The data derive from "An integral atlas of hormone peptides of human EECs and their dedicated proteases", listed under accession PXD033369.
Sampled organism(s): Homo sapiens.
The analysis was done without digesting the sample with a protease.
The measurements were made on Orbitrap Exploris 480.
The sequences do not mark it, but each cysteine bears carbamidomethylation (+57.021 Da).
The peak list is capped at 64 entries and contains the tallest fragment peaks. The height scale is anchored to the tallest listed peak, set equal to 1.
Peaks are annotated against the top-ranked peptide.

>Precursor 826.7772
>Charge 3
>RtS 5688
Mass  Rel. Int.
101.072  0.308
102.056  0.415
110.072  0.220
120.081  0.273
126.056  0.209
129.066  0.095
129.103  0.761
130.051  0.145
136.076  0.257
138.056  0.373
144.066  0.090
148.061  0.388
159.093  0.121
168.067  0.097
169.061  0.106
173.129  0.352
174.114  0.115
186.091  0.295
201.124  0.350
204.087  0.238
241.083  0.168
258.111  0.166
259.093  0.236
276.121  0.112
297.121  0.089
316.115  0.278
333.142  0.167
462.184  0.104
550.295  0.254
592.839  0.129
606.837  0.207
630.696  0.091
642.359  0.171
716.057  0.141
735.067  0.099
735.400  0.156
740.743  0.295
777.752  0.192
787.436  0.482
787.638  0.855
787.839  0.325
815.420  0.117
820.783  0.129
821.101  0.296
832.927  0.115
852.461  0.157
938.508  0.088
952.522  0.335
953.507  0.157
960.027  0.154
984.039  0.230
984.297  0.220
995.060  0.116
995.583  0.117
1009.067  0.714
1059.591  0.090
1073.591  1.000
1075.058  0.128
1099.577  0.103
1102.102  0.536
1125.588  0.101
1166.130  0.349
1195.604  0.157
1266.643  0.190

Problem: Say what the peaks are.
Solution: y1 +E = 148.061; y2 +Q = 276.121; y3 +G = 333.142; y4 +E = 462.184; y10 = 1195.604; y11 +A = 1266.643; y19²⁺ = 1125.588; b9 = 1099.577; b9²⁺ = 550.295; b10²⁺ +I = 606.837; b11²⁺ +A = 642.359; b14²⁺ +TYR = 852.461; b16²⁺ +SL = 952.522; b17²⁺ +L = 1009.067; b18²⁺ +E = 1073.591; b19²⁺ +G = 1102.102; b20²⁺ +Q = 1166.130; y1-H2O = 130.051; y2-H2O = 258.111; y2-NH3 = 259.093; y3-NH3 = 316.115; b8-NH3 = 953.507; a2 = 201.124; p-NH3³⁺ = 821.101; imm Q = 101.072; imm E = 102.056; imm Y = 136.076

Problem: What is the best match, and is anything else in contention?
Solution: DIKSRLEQEIATYRSLLEGQE
Est. probability: 90%

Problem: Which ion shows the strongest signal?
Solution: m/z 1073.591 is b18²⁺: the first 18 residues (DIKSRLEQEIATYRSLLE), charge 2+.